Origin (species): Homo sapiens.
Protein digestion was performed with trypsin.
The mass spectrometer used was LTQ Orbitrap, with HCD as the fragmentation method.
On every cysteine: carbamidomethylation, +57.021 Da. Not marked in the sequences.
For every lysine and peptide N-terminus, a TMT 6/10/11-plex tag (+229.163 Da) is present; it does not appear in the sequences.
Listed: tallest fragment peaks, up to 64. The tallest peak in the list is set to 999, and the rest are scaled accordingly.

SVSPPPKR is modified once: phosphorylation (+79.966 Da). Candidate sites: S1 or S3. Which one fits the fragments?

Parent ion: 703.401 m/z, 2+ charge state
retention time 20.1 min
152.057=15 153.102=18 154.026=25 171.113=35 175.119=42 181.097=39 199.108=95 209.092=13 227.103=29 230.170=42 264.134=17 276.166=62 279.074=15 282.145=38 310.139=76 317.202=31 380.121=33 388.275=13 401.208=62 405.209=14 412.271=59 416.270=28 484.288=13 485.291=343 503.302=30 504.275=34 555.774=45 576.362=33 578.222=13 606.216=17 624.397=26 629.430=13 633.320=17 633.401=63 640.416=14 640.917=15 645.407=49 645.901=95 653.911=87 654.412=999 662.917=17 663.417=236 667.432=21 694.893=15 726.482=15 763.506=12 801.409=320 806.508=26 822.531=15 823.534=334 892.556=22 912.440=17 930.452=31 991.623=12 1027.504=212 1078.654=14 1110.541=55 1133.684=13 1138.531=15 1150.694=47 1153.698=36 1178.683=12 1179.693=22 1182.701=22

Ion(s) b1 at 317.202 and b2 at 416.270: match for S3, no match for S1. S3 is the modified position, so the peptide reads SVS(ph)PPPKR.

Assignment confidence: confident, 99%
Fragment ions: 175.12 y1, 230.17 intact tag, 317.20 b1, 388.28 a2, 412.27 y5²⁺, 416.27 b2, 485.29 b3-H3PO4, 629.43 y3, 654.41 prec-H3PO4²⁺, 694.89 prec-NH3²⁺, 726.48 y4, 806.51 y5-NH3, 823.53 y5, 892.56 y6-H3PO4, 991.62 y7-H3PO4